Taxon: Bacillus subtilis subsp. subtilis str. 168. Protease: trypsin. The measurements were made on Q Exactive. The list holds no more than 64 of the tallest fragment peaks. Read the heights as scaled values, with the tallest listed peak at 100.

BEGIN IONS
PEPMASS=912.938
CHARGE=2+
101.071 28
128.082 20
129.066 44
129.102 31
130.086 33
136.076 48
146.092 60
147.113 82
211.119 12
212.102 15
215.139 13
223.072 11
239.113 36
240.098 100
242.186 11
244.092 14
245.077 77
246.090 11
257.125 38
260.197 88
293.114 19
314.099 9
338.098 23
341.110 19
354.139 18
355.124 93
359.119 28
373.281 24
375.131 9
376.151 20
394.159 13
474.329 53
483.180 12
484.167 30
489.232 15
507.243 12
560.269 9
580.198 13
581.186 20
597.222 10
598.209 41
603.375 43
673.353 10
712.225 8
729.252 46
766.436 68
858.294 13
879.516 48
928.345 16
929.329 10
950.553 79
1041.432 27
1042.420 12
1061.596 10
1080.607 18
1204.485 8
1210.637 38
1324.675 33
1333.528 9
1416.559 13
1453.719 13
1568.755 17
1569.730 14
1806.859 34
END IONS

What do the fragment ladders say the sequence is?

For precursor m/z 912.938 and charge 2+: neutral mass 1823.861 Da.

y series, C-terminal residue first, counted from water plus a proton (19.018):
y1 147.113: +128.095 = K
y2 260.197: +113.084 = L/I
y3 373.281: +113.084 = L/I
y4 474.329: +101.048 = T
y5 603.375: +129.046 = E
y6 766.436: +163.061 = Y
y7 879.516: +113.080 = L/I
y8 950.553: +71.037 = A
y10 1210.637: +260.084 = possibly E + M (order not shown)
y11 1324.675: +114.038 = N
y12 1453.719: +129.044 = E
y13 1568.755: +115.036 = D
MH+ exceeds the last y ion by 256.11, corresponding to tentatively Q + Q

Partial sequence: {256.11}DEN{260.084}ALYETLLK. L = Leu or Ile.

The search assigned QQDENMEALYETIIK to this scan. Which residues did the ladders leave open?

Gap 256.11 -> QQ (256.117)
Gap 260.084 -> ME (260.083)
Its calculated mass is 1823.861 Da, and the precursor gives 1823.861.

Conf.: 99%
Peak assignments: 101.07 = a1 | 129.10 = y1-H2O | 130.09 = y1-NH3 | 136.08 = imm. Y | 147.11 = y1 | 215.14 = internal TI | 239.11 = b2-H2O | 240.10 = b2-NH3 | 242.19 = y2-H2O | 244.09 = internal QD | 245.08 = internal DE | 246.09 = internal NM | 257.13 = b2 | 260.20 = y2 | 293.11 = internal YE | 341.11 = internal DEN-H2O | 354.14 = b3-H2O | 355.12 = b3-NH3 | 359.12 = internal DEN | 373.28 = y3 | 375.13 = internal ENM | 376.15 = internal YET-H2O | 394.16 = internal YET | 474.33 = y4 | 483.18 = b4-H2O | 484.17 = b4-NH3 | 507.24 = internal LYET | 597.22 = b5-H2O | 598.21 = b5-NH3 | 603.38 = y5 | 729.25 = b6-NH3 | 766.44 = y6 | 858.29 = b7-NH3 | 879.52 = y7 | 928.35 = b8-H2O | 929.33 = b8-NH3 | 950.55 = y8 | 1041.43 = b9-H2O | 1042.42 = b9-NH3 | 1061.60 = y9-H2O | 1204.49 = b10-H2O | 1210.64 = y10 | 1324.68 = y11 | 1333.53 = b11-H2O | 1453.72 = y12 | 1568.76 = y13